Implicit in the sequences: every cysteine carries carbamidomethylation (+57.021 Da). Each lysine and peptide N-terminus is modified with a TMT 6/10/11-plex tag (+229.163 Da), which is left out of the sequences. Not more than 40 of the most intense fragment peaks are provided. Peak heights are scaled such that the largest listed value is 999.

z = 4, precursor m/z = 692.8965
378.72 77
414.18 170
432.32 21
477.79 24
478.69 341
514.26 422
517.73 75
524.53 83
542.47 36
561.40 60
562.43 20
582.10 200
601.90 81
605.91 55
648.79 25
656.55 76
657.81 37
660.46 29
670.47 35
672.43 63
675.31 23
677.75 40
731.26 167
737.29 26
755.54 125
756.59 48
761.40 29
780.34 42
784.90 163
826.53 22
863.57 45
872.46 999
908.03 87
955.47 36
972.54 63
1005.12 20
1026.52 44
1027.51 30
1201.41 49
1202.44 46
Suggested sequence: AELLVAEAPSKPIMVTVEEQR (confident, 99%)
Modified residues: only the fixed ones
Mass error: +0.3 ppm
Intensity explained: 71%
Bond coverage: 11 of 20
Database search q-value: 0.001
Protein: Basement membrane-specific heparan sulfate proteoglycan core protein (Hspg2, Q05793)
Residues: 1758-1778
Organism: Mus musculus
Measured neutral mass: 2767.557 Da
Order not fixed by the main ion series: A1-L4, P9-S10, P12-V15, E19-R21
Peak identities: 414.18 = y_3-H2O or b_6^2+; 432.32 = y_3; 478.69 = b_7^2+; 514.26 = b_8^2+ or y_11-H2O^3+; 561.40 = y_4; 562.43 = y_4 iso1; 582.10 = y_13^3+; 605.91 = b_10^2+; 656.55 = b_4; 660.46 = y_5; 755.54 = b_5; 756.59 = b_5 iso1; 761.40 = y_6; 784.90 = b_11^2+; 826.53 = b_6; 872.46 = y_13^2+; 1026.52 = b_8; 1027.51 = b_8 iso1

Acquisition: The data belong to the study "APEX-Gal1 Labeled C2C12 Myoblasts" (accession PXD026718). Source species: Mus musculus. The sample: strain: C2C12; material: myoblast cells; treatment: APEX-galectin-1 proximity labeling; extract: streptavidin enrichment of biotinylated proteins. The protease here was trypsin. Fragmentation was carried out by CID, with Orbitrap Fusion as the instrument. Fragment tolerance: 0.5 m/z.